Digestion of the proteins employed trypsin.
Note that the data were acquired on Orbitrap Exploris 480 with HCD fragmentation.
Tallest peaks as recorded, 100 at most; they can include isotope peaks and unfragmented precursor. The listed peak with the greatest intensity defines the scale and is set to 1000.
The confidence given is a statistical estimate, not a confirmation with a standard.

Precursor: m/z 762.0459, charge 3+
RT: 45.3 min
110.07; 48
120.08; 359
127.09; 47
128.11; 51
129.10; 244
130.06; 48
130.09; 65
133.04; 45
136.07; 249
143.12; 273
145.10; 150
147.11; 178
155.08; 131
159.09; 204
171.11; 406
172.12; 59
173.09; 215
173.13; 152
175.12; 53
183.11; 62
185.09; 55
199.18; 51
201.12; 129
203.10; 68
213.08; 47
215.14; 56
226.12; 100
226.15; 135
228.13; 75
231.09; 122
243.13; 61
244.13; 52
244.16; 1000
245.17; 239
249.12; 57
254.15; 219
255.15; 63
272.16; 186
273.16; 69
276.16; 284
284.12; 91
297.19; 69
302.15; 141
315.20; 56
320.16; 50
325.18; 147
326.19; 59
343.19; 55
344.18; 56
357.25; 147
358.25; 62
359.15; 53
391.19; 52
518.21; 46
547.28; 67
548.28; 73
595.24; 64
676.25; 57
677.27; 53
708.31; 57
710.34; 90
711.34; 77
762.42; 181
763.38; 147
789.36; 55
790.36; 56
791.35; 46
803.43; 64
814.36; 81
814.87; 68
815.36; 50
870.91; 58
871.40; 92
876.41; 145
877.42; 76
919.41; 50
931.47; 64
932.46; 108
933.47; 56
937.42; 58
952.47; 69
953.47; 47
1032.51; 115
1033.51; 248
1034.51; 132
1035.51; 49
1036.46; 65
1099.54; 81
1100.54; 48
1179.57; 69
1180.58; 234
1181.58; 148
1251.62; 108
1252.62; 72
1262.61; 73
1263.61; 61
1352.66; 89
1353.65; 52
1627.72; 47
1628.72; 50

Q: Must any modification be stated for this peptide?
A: Modifications to report: none.

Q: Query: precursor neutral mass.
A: 2283.116 Da, obtained as 3 × (m/z − 1.00728).

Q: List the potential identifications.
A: VTTELLSDYYFNKYGVDTR [high]

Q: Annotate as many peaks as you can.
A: {"175.12": "y1", "276.16": "y2", "391.19": "y3", "547.28": "y5", "710.34": "y6", "952.47": "y8", "1099.54": "y9", "1262.61": "y10", "1627.72": "y13", "814.36": "y13^2", "870.91": "y14^2", "201.12": "b2", "1033.51": "y17-18^2", "183.11": "b2-18", "173.13": "a2", "320.16": "internal YGV", "344.18": "internal TEL", "120.08": "Imm-F", "136.07": "Imm-Y", "711.34": "y6 M+1", "814.87": "y13^2 M+1", "815.36": "y13^2 M+2", "953.47": "y8 M+1", "1100.54": "y9 M+1", "1263.61": "y10 M+1", "1628.72": "y13 M+1"}

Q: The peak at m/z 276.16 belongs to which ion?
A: m/z 276.16 is y2: the last 2 residues (TR), charge 1+.

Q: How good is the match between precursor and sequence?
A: Error in ppm: +4.3 (calculated m/z 762.0426).

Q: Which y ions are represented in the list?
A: y1, y2, y3, y5, y6, y8, y9, y10, y13 and y14.

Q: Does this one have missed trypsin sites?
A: 1 missed: after K13.